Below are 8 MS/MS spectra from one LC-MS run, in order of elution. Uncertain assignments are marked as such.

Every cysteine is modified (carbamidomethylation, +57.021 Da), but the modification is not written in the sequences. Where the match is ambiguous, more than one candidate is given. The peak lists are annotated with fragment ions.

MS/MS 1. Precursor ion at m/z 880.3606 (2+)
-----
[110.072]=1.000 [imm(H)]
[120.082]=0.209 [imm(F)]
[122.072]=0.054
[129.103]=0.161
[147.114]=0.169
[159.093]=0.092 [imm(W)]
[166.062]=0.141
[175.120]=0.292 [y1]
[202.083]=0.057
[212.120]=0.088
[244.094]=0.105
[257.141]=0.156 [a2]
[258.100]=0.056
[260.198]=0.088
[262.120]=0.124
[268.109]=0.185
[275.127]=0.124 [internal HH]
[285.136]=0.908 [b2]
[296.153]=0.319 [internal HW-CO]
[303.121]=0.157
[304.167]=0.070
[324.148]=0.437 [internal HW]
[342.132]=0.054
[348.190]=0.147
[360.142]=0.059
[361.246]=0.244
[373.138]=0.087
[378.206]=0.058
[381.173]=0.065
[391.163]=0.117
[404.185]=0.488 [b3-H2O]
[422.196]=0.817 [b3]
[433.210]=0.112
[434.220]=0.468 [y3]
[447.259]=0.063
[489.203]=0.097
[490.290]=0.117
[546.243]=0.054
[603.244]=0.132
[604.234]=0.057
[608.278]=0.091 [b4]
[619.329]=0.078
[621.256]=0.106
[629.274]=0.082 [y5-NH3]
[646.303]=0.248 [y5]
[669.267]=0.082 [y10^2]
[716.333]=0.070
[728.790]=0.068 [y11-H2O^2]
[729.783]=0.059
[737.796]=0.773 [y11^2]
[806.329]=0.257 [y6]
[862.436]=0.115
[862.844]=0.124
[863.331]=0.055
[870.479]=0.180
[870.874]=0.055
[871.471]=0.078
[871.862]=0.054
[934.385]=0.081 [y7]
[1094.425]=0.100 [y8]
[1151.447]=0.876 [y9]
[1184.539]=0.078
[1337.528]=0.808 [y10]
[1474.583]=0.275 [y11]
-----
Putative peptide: FHHWGCQCPDCVR with an M+1 precursor
P(correct): 99%
Also possible: -
Explained intensity: 70% | Bond coverage: 9 of 12 | Neutral mass: 1758.707 Da (M+1 peak) | Stretches of unproven order: F1-H2, P9-D10, C11-V12

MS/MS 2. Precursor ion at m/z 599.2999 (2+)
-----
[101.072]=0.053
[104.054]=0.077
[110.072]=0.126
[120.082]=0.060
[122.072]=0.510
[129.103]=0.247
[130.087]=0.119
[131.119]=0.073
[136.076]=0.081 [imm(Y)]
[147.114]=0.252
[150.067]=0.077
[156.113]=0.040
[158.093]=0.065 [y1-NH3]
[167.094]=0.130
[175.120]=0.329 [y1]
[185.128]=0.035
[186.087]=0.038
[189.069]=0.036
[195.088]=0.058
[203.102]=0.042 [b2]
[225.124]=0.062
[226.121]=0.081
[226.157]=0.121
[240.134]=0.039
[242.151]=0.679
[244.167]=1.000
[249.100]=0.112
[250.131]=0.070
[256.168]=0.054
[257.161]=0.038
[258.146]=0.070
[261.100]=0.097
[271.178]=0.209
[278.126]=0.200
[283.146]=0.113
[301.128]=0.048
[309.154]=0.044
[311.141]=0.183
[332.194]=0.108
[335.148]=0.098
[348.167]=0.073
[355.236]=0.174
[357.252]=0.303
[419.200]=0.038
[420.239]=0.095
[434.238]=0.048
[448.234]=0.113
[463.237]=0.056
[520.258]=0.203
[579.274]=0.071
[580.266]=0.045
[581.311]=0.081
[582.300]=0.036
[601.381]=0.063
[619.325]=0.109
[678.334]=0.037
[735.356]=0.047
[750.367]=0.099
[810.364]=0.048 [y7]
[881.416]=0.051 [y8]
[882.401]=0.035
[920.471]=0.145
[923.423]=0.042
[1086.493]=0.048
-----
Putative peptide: TTIATYAGENR with an M+1 precursor
P(correct): 30%
Also possible: -
Neutral mass: 1196.585 Da (M+1 peak)

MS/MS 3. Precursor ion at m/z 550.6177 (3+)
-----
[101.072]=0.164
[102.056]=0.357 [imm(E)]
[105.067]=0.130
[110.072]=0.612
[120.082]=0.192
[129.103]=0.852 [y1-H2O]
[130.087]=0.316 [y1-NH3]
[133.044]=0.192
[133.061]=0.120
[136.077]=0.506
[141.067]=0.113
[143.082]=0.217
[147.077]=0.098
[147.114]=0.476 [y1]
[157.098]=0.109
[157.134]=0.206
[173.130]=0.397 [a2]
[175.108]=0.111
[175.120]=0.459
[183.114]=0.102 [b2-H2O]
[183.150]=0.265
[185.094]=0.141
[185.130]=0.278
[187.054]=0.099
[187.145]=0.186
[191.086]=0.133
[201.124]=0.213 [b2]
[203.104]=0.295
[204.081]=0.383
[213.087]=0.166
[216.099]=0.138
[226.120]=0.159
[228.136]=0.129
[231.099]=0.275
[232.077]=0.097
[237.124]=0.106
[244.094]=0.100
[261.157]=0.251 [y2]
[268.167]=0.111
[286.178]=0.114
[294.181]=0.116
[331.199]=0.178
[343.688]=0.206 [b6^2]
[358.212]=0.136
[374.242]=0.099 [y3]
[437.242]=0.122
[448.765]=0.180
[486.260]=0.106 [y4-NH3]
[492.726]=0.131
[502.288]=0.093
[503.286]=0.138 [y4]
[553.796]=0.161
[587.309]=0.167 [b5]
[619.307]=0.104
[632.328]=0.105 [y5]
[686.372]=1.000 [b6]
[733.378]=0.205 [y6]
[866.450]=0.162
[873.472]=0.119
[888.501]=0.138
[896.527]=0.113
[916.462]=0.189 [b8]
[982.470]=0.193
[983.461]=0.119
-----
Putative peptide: TVKEEVTETEELNK with an M+1 precursor
P(correct): 99%
Also possible: -
Explained intensity: 38% | Bond coverage: 9 of 13 | Neutral mass: 1648.831 Da (M+1 peak) | Stretches of unproven order: T1-V2, K3-E5, T7-E8

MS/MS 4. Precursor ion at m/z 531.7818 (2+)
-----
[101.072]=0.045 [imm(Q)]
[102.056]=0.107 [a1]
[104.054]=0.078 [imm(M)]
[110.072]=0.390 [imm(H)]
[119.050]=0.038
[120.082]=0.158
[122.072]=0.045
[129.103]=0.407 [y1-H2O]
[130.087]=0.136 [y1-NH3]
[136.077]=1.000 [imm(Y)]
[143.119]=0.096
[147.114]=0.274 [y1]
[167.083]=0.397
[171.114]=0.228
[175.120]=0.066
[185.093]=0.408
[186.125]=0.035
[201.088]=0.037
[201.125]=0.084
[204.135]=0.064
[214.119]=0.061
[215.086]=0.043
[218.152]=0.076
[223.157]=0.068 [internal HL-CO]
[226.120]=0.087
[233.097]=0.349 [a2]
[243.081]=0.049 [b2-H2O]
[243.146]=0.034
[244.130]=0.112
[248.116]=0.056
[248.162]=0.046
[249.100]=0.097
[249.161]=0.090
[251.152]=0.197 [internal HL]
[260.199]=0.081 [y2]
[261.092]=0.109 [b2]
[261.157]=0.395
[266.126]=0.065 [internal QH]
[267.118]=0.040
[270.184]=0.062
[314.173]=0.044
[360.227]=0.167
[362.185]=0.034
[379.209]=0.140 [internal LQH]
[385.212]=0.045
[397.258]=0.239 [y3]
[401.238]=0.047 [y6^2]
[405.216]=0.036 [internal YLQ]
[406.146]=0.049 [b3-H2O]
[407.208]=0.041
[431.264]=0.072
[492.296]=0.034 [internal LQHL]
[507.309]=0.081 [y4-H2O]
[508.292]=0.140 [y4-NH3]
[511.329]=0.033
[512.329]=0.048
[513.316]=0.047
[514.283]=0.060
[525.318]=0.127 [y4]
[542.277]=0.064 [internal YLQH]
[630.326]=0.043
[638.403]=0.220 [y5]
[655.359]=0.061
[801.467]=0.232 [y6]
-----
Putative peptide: EMYLQHLK with an M+1 precursor
P(correct): 99%
Also possible: -
Explained intensity: 57% | Bond coverage: 6 of 7 | Neutral mass: 1061.549 Da (M+1 peak) | Stretches of unproven order: E1-M2

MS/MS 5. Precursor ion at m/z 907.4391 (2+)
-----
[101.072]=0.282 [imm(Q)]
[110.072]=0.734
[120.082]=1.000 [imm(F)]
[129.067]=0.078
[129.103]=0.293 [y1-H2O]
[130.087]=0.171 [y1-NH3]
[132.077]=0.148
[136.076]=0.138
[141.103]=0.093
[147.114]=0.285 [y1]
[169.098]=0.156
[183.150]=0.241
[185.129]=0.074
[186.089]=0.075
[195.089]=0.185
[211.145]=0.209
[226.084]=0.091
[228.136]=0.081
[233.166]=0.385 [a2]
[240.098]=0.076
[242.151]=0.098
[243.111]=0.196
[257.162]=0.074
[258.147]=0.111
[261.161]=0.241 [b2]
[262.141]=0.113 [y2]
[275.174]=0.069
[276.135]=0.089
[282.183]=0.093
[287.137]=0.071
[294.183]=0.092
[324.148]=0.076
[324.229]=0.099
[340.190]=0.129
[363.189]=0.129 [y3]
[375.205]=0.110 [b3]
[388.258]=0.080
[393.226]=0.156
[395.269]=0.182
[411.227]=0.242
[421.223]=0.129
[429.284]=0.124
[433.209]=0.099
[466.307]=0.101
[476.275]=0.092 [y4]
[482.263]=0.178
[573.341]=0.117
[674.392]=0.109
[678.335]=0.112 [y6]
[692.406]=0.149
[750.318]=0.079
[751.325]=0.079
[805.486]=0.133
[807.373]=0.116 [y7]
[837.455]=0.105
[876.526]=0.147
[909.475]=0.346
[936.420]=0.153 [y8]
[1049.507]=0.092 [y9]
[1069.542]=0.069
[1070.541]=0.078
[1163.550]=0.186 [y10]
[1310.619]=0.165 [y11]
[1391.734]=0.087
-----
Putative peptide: FLNQFNLEESDLTDK with an M+1 precursor
P(correct): 95%
Also possible: -
Explained intensity: 38% | Bond coverage: 12 of 14 | Neutral mass: 1812.864 Da (M+1 peak) | Stretches of unproven order: F1-L2, S10-D11

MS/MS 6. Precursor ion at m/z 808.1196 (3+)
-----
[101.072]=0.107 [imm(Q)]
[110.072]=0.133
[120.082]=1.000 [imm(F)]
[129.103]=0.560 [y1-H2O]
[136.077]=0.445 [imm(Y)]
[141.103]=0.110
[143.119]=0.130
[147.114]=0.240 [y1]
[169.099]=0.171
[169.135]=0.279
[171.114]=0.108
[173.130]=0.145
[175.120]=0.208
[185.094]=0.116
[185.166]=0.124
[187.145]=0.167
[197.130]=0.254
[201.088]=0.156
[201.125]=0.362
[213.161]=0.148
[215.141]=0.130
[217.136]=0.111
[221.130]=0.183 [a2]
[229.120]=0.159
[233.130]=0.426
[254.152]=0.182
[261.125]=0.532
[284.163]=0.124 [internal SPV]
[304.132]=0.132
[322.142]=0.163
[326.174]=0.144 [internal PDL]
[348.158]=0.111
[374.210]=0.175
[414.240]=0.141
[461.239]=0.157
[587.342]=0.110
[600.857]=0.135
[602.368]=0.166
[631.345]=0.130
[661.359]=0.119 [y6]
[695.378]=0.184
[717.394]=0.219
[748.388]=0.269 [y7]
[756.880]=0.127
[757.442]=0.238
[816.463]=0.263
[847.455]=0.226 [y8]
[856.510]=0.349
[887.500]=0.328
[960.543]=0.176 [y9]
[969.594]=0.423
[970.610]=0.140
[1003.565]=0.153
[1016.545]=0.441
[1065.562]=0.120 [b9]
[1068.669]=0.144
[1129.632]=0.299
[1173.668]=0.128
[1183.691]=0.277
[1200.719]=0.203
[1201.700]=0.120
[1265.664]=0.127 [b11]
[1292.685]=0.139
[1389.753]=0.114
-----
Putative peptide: FTSLYKPDLISPVIVSAVQSEK with an M+1 precursor
P(correct): 85%
Also possible: -
Explained intensity: 28% | Bond coverage: 7 of 21 | Neutral mass: 2421.337 Da (M+1 peak) | Stretches of unproven order: F1-L9, I10-S11, P12-V13, A17-E21

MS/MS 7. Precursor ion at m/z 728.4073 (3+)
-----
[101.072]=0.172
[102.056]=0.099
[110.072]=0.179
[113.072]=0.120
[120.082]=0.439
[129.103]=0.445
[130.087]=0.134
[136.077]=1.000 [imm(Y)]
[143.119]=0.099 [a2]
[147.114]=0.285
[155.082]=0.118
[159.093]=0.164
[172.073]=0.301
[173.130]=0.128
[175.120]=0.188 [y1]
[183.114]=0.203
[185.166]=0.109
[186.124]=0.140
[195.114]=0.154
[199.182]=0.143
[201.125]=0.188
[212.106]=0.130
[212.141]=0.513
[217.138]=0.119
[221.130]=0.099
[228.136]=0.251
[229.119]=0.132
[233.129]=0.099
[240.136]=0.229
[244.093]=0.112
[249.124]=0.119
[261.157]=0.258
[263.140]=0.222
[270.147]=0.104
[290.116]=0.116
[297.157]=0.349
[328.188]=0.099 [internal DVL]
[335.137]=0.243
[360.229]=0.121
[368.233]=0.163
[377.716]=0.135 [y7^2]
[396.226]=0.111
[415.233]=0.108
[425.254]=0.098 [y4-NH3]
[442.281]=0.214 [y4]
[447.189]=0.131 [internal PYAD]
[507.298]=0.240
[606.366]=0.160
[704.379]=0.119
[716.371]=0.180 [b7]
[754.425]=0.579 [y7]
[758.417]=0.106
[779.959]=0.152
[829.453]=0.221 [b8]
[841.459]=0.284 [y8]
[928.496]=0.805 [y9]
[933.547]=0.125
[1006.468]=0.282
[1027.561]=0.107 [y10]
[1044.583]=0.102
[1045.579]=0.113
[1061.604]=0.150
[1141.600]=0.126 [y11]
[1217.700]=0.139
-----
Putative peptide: LGPYADVLVINVSSPNTPGLR with an M+1 precursor
P(correct): 90%
Also possible: -
Explained intensity: 33% | Bond coverage: 9 of 20 | Neutral mass: 2182.200 Da (M+1 peak) | Stretches of unproven order: L1-V7, V9-I10, P15-T17, P18-L20

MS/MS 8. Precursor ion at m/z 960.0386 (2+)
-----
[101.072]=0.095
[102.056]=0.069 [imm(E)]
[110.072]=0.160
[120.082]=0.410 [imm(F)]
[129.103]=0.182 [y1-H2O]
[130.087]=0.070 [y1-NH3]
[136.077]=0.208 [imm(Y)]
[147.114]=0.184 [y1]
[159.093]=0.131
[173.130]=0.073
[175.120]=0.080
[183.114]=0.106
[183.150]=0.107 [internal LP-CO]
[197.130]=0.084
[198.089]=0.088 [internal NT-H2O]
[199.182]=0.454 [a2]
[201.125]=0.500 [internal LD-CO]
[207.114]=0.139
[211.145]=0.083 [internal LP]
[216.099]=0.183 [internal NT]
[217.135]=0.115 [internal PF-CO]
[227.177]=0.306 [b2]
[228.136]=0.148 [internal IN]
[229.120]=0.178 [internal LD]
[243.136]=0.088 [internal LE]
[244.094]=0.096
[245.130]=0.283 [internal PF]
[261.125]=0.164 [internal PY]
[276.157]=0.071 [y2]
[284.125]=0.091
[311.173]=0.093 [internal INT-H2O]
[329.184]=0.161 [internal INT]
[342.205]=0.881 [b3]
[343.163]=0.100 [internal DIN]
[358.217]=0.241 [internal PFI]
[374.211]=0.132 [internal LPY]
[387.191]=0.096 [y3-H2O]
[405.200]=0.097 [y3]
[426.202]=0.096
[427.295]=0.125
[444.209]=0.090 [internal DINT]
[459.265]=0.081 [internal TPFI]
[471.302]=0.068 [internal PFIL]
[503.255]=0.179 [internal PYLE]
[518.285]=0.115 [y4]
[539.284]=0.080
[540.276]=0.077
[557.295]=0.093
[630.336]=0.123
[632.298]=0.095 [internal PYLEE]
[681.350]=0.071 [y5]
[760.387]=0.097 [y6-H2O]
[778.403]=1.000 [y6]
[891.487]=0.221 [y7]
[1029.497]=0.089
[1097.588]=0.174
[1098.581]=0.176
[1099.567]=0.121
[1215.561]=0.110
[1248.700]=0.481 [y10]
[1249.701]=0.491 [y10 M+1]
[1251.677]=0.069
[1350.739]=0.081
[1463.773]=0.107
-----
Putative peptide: LLDINTPFILPYLEEK with an M+1 precursor
P(correct): 99%
Also possible: -
Explained intensity: 77% | Bond coverage: 10 of 15 | Neutral mass: 1918.063 Da (M+1 peak) | Stretches of unproven order: I4-T6, P7-I9

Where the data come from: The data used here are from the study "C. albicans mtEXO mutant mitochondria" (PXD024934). Organism(s): Candida albicans. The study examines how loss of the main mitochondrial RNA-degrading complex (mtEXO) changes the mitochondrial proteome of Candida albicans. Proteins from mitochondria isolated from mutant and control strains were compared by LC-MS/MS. Sample details: material: isolated mitochondria; extract: FASP trypsin digest. Digestion was done with trypsin. Instrument: LTQ Orbitrap Elite, HCD.